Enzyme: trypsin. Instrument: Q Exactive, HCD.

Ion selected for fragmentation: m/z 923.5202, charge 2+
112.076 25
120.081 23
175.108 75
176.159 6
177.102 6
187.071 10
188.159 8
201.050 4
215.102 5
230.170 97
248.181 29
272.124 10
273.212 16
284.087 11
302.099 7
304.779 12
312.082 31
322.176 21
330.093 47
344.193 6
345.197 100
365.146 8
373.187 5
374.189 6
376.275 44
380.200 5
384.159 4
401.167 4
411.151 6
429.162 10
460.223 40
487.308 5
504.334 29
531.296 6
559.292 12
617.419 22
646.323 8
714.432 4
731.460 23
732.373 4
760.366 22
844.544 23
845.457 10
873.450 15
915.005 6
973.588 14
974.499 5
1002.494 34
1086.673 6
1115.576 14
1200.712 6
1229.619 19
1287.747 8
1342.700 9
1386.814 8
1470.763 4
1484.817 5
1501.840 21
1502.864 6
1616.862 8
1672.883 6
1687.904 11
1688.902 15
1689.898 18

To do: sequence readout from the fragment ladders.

The 2+ precursor at m/z 923.5202 corresponds to a neutral mass of 1845.026 Da.

y series, C-terminal end first, starting from the mass of water plus a proton (19.018):
y1 376.275: +357.257 = K(+229.16)
y2 504.334: +128.059 = Q
y3 617.419: +113.085 = L/I
y4 731.460: +114.041 = N
y5 844.544: +113.084 = L/I
y6 973.588: +129.044 = E
y7 1086.673: +113.085 = L/I
y8 1200.712: +114.039 = N
y9 1287.747: +87.035 = S
y10 1386.814: +99.067 = V
y11 1501.840: +115.026 = D
Gap between the last y ion and the whole peptide (MH+): 344.19 = a gap consistent with D, after taking off the terminal +229.16

b fragments, read from the N-terminus, starting with one proton (1.007):
b1 345.197: +344.190 = a gap consistent with D, after taking off the terminal +229.16
b2 460.223: +115.026 = D
b3 559.292: +99.069 = V
b4 646.323: +87.031 = S
b5 760.366: +114.043 = N
b6 873.450: +113.084 = L/I
b7 1002.494: +129.044 = E
b8 1115.576: +113.082 = L/I
b9 1229.619: +114.043 = N
b10 1342.700: +113.081 = L/I
b11 1470.763: +128.063 = Q
Subtract the last b ion from the whole peptide (MH+, less water): 357.26 = K(+229.16)

Reading, N- to C-terminus: [344.190 Da]DVSNLELNLQK(+229.16) (unresolved stretches are given as masses). L = Leu or Ile.

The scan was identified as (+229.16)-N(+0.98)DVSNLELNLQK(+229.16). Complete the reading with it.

The gap of 344.190 is (+229.16)-N(+0.98), calculated 344.190.
Peptide mass: 1845.025 Da (calculated).

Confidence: 0.99
Assignments: 376.275: y1 | 504.334: y2 | 617.419: y3 | 731.460: y4 | 844.544: y5 | 973.588: y6 | 1086.673: y7 | 1200.712: y8 | 1287.747: y9 | 1386.814: y10 | 1501.840: y11 | 345.197: b1 | 460.223: b2 | 559.292: b3 | 646.323: b4 | 760.366: b5 | 873.450: b6 | 1002.494: b7 | 1115.576: b8 | 1229.619: b9 | 1342.700: b10 | 1470.763: b11 | 487.308: y2-NH3 | 714.432: y4-NH3 | 1484.817: y11-NH3 | 531.296: a3 | 732.373: a5 | 845.457: a6 | 974.499: a7 | 915.005: parent-NH3++ | 215.102: int DV | 230.170: intact tag